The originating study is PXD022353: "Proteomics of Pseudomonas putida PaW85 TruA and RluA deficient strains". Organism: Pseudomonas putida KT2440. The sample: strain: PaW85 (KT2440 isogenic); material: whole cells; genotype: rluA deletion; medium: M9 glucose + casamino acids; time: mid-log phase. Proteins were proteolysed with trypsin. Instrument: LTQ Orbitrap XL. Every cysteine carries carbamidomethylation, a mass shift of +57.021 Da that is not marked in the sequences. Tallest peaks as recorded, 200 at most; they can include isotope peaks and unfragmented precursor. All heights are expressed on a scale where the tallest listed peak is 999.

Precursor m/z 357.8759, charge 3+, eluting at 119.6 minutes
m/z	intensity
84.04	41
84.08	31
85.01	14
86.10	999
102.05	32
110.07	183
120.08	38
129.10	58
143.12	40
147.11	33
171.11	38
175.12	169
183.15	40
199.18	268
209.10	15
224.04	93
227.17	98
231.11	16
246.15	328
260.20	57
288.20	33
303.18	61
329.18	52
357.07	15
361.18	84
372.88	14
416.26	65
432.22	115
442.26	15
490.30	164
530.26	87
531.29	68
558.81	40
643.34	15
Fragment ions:
86.10 immonium L/I
143.12 a2
171.11 b2
175.12 y1
246.15 y2
361.18 y3
432.22 y4
442.26 b5
531.29 y5
Match: VALSAVVADAR (almost certain, 99%)
Modifications: none
Chemical formula: C46H82N14O15
Mass error: -2.4 ppm
Source protein: Large ribosomal subunit protein uL10 (rplJ, Q88QP3)
Protein positions: 21-31
Protein's organism: Pseudomonas putida